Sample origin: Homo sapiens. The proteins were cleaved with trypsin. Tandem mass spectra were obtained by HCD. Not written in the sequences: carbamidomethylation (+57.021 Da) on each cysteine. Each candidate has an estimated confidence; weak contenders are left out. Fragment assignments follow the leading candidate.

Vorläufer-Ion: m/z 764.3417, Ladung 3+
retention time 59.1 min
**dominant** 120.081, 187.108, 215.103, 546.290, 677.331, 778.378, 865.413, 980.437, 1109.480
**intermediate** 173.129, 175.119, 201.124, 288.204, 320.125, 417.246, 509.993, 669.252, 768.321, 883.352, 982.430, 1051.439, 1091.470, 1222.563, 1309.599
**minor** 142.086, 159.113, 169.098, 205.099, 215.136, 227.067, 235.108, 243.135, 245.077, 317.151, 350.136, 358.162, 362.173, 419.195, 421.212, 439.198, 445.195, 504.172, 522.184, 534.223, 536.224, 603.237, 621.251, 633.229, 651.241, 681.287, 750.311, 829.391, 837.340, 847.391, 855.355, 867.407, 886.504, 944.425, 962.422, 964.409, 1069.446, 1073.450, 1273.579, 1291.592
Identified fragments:
- 175.119: y1
- 288.204: y2
- 417.246: y3
- 546.290: y4
- 677.331: y5
- 778.378: y6
- 865.413: y7
- 980.437: y8
- 1109.480: y9
- 1222.563: y10
- 1309.599: y11
- 215.103: b2
- 362.173: b3
- 419.195: b4
- 534.223: b5
- 681.287: b6
- 768.321: b7
- 883.352: b8
- 1069.446: b10
- 962.422: y8-H2O
- 1091.470: y9-H2O
- 1291.592: y11-H2O
- 750.311: b7-H2O
- 964.409: b9-H2O
- 1051.439: b10-H2O
- 187.108: a2
- 855.355: a8
- 173.129: int SL-CO
- 201.124: int SL
- 205.099: int FG
- 227.067: int ED-H2O
- 235.108: int FS
- 243.135: int LE
- 245.077: int ED
- 320.125: int FGD
- 350.136: int DFS
- 358.162: int LED
- 445.195: int SLED
- 120.081: imm. F
Candidates, best first: {"DVFGDFSDVSLEDSTMEEIR": "99%"}
PTMs: none | Molecular formula: C97H147N23O39S | Error: +3.7 ppm | Intensity explained: 81% | Bonds covered: 18 of 19 | Protein: Uncharacterized protein C19orf44 (C19orf44, Q9H6X5) | Species: Homo sapiens | Precursor neutral mass: 2290.003 Da | Order not fixed by the main ion series: D1-V2